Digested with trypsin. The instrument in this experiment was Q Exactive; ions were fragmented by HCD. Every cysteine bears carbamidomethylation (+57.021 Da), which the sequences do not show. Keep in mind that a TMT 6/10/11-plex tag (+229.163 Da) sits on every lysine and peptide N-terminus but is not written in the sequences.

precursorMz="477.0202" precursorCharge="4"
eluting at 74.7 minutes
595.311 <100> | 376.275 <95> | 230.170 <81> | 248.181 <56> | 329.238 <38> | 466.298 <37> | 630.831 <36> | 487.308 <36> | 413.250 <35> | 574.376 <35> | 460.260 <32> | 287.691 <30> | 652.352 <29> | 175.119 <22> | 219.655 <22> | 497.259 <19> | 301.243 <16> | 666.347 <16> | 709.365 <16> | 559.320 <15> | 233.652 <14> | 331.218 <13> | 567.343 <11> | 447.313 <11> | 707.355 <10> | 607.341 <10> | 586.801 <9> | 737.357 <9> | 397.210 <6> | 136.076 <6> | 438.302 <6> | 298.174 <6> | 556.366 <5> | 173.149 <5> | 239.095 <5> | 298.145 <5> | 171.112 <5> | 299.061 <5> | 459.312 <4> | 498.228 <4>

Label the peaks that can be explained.
intact tag 230.170
b_2²⁺ 233.652
y_3²⁺ 287.691
b_3²⁺ 298.174
a_1 301.243
b_1 329.238
y_1 376.275
b_8³⁺ 397.210
a_2 438.302
y_2-H2O 459.312
b_2 466.298
int. PRED 498.228
y_3-H2O 556.366
a_3 567.343
y_3 574.376
b_8-NH3²⁺ 586.801
b_8²⁺ 595.311
y_9²⁺ 607.341
b_9²⁺ 630.831
b_10²⁺ 666.347

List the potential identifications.
VHEPPREDAAPTK
ID confidence: near certain, 99%

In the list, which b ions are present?
b1, b2, b3, b8, b9 and b10.

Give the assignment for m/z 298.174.
At m/z 298.174 the ion is b_3²⁺, which denotes the first 3 residues (VHE), charge 2+.